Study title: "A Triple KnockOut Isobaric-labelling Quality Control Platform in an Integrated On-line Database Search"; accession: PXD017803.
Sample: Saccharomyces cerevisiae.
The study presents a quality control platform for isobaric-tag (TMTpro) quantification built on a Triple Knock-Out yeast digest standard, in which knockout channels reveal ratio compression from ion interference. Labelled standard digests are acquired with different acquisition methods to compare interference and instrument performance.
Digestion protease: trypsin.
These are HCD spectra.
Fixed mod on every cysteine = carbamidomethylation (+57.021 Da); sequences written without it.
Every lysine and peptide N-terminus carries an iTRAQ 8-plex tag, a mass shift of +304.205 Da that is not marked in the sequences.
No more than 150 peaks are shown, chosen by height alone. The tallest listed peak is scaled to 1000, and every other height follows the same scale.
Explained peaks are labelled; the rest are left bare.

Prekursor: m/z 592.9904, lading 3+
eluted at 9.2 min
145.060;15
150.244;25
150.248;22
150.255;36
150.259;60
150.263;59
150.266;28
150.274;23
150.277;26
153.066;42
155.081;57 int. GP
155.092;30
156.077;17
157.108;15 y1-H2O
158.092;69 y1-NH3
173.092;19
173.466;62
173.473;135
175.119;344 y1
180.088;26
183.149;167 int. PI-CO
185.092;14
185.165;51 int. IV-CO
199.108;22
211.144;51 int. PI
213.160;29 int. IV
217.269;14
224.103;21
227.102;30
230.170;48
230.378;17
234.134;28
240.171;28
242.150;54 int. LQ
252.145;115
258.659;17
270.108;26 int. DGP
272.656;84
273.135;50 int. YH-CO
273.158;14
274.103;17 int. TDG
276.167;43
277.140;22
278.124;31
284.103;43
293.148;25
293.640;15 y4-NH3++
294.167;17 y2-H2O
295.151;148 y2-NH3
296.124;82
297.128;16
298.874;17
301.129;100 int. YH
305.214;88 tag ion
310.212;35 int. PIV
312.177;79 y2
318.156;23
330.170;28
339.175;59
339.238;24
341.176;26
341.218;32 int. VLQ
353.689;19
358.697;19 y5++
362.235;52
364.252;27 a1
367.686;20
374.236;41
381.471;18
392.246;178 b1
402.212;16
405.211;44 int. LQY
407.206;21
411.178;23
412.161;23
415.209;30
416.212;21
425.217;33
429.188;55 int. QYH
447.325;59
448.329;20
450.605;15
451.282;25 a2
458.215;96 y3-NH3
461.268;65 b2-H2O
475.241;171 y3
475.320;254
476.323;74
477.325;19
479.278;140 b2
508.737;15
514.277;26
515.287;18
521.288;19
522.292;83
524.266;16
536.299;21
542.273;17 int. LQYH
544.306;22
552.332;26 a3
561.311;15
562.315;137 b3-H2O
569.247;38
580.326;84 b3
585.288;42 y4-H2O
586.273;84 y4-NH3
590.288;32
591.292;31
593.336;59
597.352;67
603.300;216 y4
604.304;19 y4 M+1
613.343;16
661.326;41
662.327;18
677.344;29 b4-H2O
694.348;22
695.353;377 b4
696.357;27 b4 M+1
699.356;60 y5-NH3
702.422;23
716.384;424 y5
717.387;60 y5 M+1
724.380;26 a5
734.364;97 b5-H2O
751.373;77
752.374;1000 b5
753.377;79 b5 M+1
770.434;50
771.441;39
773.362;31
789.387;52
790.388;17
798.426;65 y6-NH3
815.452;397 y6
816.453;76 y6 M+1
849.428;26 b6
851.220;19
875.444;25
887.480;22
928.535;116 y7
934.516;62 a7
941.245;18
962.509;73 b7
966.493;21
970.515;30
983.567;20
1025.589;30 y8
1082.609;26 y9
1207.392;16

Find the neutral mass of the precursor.
From (m/z − 1.00728) × 3 we get 1775.949 Da.

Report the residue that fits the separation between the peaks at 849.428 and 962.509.
The spacing of 113.081 matches leucine or isoleucine (L/I), whose residue mass is 113.084.

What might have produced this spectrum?
SSTDGPIVLQYHR
Confidence in the match: 99%

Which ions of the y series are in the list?
y1, y2, y3, y4, y5, y6, y7, y8 and y9.

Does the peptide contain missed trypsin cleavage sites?
The peptide contains none.

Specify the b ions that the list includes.
b1, b2, b3, b4, b5, b6 and b7.